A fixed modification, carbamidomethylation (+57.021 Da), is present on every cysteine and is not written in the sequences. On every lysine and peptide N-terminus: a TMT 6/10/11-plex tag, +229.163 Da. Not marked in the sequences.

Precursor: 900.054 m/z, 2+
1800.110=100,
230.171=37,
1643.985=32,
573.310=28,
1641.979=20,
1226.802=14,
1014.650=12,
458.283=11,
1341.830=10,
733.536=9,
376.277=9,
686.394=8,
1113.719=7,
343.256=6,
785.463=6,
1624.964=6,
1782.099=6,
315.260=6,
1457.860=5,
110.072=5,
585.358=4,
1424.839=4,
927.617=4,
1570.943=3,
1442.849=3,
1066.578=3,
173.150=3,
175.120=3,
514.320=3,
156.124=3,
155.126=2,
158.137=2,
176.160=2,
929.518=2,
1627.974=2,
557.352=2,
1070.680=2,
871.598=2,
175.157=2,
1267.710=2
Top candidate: IDDIVSGHKK
Probability correct: 99%
Next best: none
Molecular formula: C72[13C]12H142N17[15N]3O22
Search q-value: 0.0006
Residues the ladder does not order: none
Peak labels: Imm-H at 110.072 | whole tag at 230.171 | a1 at 315.260 | b1 at 343.256 | y1 at 376.277 | b2 at 458.283 | b3 at 573.310 | b4 at 686.394 | y2 at 733.536 | b5 at 785.463 | y4 at 927.617 | b7 at 929.518 | y5 at 1014.650 | b8 at 1066.578 | y6 at 1113.719 | y7 at 1226.802 | y8 at 1341.830

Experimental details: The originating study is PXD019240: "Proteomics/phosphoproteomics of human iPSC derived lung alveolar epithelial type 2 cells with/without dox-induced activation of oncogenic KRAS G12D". The sample is from Homo sapiens. The sample: strain: iPSC line with NKX2-1 GFP and SFTPC tdTomato reporters; material: iPSC-derived alveolar epithelial type 2 cells; genotype: doxycycline-inducible KRAS G12D in AAVS1; extract: whole proteome; tmt mix: doxycycline vs vehicle. The peptides result from digestion with trypsin. Data were collected on Q Exactive HF-X. Peaks come from MaxQuant's processed lists, in which most multiply charged fragments are given as 1+.